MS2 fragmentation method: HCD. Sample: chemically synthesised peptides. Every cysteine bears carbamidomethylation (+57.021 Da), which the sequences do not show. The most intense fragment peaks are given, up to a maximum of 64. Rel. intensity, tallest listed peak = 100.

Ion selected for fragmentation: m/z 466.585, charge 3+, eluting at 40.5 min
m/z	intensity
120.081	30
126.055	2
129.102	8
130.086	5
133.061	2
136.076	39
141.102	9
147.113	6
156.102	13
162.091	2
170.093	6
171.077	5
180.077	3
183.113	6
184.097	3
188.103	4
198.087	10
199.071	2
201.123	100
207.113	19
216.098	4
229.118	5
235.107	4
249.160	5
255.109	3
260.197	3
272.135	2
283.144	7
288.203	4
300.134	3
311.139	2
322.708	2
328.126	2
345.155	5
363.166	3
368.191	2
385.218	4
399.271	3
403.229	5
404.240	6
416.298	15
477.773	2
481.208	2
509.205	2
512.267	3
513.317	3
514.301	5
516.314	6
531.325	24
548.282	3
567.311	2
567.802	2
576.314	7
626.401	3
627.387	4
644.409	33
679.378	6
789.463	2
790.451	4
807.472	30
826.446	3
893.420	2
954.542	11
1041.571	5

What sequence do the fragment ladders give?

The neutral mass calculated from the precursor m/z 466.585 and charge 3+ is 1396.733 Da.

Stepping through the y ions from the C-terminus, beginning from water plus a proton (19.018):
y1 147.113: +128.095 = K
y2 260.197: +113.084 = L/I
y3 416.298: +156.101 = R
y4 531.325: +115.027 = D
y5 644.409: +113.084 = L/I
y6 807.472: +163.063 = Y
y7 954.542: +147.070 = F
y8 1041.571: +87.029 = S
Step from the final y ion to the whole peptide (MH+): 356.17 = unidentified residues

What the steps support is <356.17>SFYLDRLK; they leave the rest open. Any L could be I.

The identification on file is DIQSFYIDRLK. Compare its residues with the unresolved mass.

DIQ weighs 356.170, for the gap of 356.17.
Total: 1396.735 Da calculated, 1396.733 Da from the precursor.

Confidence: 99%
Explained peaks: {"imm. F": 120.081, "y1-H2O+": 129.102, "y1-NH3+": 130.086, "imm. Y": 136.076, "y1+": 147.113, "internal-QS-CO": 188.103, "internal-QS-H2O": 198.087, "a2+": 201.123, "internal-SF-CO": 207.113, "internal-QS": 216.098, "b2+": 229.118, "internal-SF": 235.107, "y2+": 260.197, "internal-DR": 272.135, "internal-FY-CO": 283.144, "internal-FY": 311.139, "y5++": 322.708, "internal-QSF-H2O": 345.155, "internal-QSF": 363.166, "internal-IDR": 385.218, "y3-NH3+": 399.271, "y6++": 404.240, "y3+": 416.298, "y7++": 477.773, "y4-H2O+": 513.317, "y4-NH3+": 514.301, "y4+": 531.325, "internal-YIDR": 548.282, "y9-H2O++": 576.314, "y5-H2O+": 626.401, "y5-NH3+": 627.387, "y5+": 644.409, "y6-H2O+": 789.463, "y6-NH3+": 790.451, "y6+": 807.472, "y7+": 954.542, "y8+": 1041.571}